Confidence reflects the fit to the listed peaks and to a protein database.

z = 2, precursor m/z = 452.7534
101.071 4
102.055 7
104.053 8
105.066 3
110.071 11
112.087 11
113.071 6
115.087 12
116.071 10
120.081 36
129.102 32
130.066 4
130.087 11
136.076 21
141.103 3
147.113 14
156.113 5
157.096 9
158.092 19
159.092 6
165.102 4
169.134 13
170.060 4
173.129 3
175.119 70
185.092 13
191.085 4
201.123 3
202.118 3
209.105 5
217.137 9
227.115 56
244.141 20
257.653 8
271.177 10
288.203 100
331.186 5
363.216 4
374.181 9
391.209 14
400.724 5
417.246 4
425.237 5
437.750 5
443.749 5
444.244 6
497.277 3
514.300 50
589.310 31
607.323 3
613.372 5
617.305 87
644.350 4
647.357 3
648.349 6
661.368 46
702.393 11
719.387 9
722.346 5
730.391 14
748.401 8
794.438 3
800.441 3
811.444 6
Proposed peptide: SRFPELR (firm)
Modified residues: none
Calculated mass: 903.4926 Da
Precursor error: -0.4 ppm
Backbone bonds with an ion: 5 of 6
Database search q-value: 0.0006
Protein's organism: Bombyx mori
Matched peaks:
102.06	E immonium
112.09	R-NH3 immonium
120.08	F immonium
158.09	y1-NH3
175.12	y1
227.12	b2-NH3
244.14	b2
257.65	y4++
271.18	y2-NH3
288.20	y2
331.19	y5++
363.22	a3
374.18	b3-NH3
391.21	b3
400.72	y6-NH3++
417.25	y3
443.75	precursor-H2O++
444.24	precursor-NH3++
497.28	y4-NH3
514.30	y4
589.31	a5
617.31	b5
661.37	y5
702.39	a6
730.39	b6
800.44	y6-NH3

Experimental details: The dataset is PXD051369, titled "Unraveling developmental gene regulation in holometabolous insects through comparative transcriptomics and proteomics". Origin (species): Bombyx mori. Conditions of this sample: material: whole animal; time: egg, freshly laid (white); stage: egg. Protease for the digest: trypsin. These are HCD spectra acquired on Orbitrap Exploris 480.